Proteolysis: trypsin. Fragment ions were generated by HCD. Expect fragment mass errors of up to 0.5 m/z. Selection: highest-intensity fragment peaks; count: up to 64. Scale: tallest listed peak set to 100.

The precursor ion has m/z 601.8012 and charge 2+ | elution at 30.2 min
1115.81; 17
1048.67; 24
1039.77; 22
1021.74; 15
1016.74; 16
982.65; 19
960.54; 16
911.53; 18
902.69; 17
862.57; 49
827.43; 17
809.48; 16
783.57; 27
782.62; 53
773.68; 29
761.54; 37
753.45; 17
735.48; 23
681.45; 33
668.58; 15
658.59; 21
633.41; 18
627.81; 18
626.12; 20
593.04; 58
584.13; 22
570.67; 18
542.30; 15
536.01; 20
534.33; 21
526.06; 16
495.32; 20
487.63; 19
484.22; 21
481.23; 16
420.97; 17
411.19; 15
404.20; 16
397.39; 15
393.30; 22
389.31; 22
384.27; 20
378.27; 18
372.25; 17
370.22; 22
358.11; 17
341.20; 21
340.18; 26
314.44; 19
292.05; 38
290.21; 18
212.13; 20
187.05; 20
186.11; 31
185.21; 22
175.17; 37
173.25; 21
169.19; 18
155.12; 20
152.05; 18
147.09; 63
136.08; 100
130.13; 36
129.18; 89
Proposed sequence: YGAETFHHLK
Match probability: 99%
Mods: none; Monoisotopic mass: 1201.5880 Da; Precursor mass error: -0.1 ppm; Backbone bonds with an ion: 8 of 9; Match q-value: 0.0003; Protein: Enolase (eno, Q9RR60); Residues: 179-188; Species: Deinococcus radiodurans
Peak labels:
y1-H2O: 129.18
y1: 147.09
b3: 292.05
a4: 393.30
y3: 397.39
y4: 534.33
parent-H2O²⁺: 593.04
y5: 681.45
y6: 782.62
y6 M+1: 783.57
y7: 911.53
y8: 982.65
y9: 1039.77